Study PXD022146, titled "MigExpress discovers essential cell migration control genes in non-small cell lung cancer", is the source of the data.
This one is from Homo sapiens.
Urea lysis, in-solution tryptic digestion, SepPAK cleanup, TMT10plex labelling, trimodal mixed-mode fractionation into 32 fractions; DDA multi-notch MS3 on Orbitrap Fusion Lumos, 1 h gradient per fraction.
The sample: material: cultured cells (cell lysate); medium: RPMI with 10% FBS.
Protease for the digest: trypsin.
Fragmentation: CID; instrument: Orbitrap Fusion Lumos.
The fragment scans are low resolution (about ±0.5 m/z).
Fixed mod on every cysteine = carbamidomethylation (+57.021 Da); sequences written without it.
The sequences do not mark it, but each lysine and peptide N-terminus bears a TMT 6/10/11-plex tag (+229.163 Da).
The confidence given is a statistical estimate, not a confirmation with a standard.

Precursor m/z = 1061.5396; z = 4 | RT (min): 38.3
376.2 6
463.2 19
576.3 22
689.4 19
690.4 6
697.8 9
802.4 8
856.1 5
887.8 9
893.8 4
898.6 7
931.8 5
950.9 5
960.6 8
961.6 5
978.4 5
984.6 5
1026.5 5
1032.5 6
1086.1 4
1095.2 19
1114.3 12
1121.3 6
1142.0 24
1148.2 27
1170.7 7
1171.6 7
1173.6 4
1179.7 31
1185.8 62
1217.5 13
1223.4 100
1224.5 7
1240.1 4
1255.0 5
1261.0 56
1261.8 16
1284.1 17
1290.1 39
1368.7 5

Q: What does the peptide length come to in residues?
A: Residue count: 33.

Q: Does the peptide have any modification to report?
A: None.

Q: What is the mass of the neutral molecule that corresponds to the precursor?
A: 4242.129 Da, the result of (m/z minus 1.00728) times 4.

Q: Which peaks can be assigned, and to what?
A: 376.2 is y1 +K | 463.2 is y2 +S | 576.3 is y3 +I | 689.4 is y4 +L | 802.4 is y5 +L | 960.6 is y7 +GT | 898.6 is b10^2+ | 1240.1 is b16^2+ | 1368.7 is b19^2+ +SLG | 1095.2 is b26^3+ | 1185.8 is b29^3+ +GTL | 1223.4 is b30^3+ +L | 1261.0 is b31^3+ +I | 1290.1 is b32^3+ +S | 697.8 is b7^2+ or y12^2+ | 1114.3 is b27^3+ or y21-NH3^2+ | 1142.0 is b28-H2O^3+ or b28-NH3^3+ | 690.4 is y4 isotope | 961.6 is y7 isotope

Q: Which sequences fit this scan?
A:
1. KECENCDCLQGFQLTHSLGGGTGSGMGTLLISK 99%